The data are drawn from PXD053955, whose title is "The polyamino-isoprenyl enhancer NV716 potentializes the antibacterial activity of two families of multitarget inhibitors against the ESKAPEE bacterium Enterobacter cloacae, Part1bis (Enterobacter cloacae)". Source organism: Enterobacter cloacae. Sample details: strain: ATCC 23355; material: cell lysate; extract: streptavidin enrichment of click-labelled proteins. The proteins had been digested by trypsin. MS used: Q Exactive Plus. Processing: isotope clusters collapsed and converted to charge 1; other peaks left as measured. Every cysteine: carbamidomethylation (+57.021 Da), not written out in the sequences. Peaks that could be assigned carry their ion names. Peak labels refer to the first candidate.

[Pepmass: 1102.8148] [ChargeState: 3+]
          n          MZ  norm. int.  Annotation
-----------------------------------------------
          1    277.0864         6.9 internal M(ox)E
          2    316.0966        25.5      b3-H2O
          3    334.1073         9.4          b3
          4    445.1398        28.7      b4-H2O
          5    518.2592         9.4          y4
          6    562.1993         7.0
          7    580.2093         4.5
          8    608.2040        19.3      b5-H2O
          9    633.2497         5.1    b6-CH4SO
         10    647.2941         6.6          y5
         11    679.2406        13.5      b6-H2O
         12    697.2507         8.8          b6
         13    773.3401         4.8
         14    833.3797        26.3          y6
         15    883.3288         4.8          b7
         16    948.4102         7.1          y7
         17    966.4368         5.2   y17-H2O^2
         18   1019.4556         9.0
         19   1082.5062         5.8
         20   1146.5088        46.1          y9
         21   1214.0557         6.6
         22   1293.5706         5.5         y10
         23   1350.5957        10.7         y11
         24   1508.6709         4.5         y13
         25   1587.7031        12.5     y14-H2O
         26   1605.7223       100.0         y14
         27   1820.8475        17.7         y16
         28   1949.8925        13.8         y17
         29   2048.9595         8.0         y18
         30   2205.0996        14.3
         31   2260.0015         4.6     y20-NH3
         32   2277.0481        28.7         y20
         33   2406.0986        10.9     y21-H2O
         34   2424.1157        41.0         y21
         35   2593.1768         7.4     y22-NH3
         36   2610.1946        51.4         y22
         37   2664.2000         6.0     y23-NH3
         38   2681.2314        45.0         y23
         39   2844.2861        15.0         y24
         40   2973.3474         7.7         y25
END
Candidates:
1) EGM(ox)EYAWFNNVESKPGTGFPTDWENQEK	99%
PTMs: oxidation on M3
Precursor error: -0.7 ppm
Intensity explained: 92%
Cleavages seen: 18 of 27
Protein: nitrate reductase (quinone) (narH, A0A144I235)
Residues: 34-61
Taxon: Enterobacter cloacae
Residues the ladder does not order: E1-M3, S13-K14, G16-T17, P20-T21, N25-K28